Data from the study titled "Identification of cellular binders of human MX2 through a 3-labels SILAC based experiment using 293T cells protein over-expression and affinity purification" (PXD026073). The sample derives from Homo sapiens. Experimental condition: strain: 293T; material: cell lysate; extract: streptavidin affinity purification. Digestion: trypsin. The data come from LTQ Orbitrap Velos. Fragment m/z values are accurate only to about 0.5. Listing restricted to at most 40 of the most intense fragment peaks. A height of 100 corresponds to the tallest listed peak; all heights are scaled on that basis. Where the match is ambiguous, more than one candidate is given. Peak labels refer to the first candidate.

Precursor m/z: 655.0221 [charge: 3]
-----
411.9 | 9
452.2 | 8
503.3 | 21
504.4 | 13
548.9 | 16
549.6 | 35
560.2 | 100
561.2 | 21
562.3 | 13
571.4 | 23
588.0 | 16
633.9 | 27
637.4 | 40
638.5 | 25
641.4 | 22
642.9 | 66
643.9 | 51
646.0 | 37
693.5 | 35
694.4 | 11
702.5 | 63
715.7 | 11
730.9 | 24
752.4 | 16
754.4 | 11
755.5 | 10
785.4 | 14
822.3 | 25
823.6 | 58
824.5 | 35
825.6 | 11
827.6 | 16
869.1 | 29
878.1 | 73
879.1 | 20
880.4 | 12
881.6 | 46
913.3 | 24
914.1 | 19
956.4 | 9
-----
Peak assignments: 641.4: y5, 754.4: y6, 549.6: y9^2, 827.6: y14^2, 878.1: y15^2, 752.4: b7
Proposed sequence: HATALEELSEQLEQAK(+4.03)R(+6.02) 0.99
Calculated monoisotopic mass: 1962.0416 Da
Error: +1.5 ppm
Matched intensity: 16%
Precursor neutral mass: 1962.044 Da
Order not shown by the fragments: H1-A2, A4-E7, S9-Q11, E13-R17